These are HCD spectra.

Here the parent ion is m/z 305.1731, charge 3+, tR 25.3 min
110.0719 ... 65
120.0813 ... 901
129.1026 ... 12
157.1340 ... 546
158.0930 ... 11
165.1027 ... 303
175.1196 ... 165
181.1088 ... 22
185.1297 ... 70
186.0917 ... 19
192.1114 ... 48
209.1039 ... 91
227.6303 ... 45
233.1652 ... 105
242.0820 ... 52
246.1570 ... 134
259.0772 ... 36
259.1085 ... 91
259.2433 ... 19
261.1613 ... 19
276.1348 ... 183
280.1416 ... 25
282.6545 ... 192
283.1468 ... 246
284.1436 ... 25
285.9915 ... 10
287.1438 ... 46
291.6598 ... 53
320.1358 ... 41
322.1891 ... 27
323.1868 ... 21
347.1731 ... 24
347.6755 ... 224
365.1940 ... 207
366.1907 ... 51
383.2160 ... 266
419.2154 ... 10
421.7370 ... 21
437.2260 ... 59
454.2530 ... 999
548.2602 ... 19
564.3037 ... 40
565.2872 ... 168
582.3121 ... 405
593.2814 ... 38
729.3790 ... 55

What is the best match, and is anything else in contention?
ALFQAHAR [very strong, 99%]

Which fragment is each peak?
175.1196 = y1, 246.1570 = y2, 383.2160 = y3, 192.1114 = y3(2+), 454.2530 = y4, 227.6303 = y4(2+), 582.3121 = y5, 291.6598 = y5(2+), 729.3790 = y6, 365.1940 = y6(2+), 421.7370 = y7(2+), 185.1297 = b2, 158.0930 = y1-NH3, 366.1907 = y3-NH3, 437.2260 = y4-NH3, 565.2872 = y5-NH3, 283.1468 = y5-NH3(2+), 157.1340 = a2, 181.1088 = int. AH-CO, 209.1039 = int. AH, 233.1652 = int. LF-CO, 261.1613 = int. LF, 276.1348 = int. FQ, 280.1416 = int. AHA, 347.1731 = int. FQA, 110.0719 = imm. H, 120.0813 = imm. F

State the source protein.
Acyl-coenzyme A thioesterase 1 (ACOT1, Q86TX2), residues 44 to 51; the same sequence is also encoded elsewhere (other genes: 1).

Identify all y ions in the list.
y1, y2, y3, y4, y5, y6 and y7.

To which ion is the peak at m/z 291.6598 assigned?
That peak, m/z 291.6598, is y5(2+): the last 5 residues (QAHAR), charge 2+.

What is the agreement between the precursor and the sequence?
The calculated m/z equals 305.1716; accordingly, the error equals +4.9 ppm.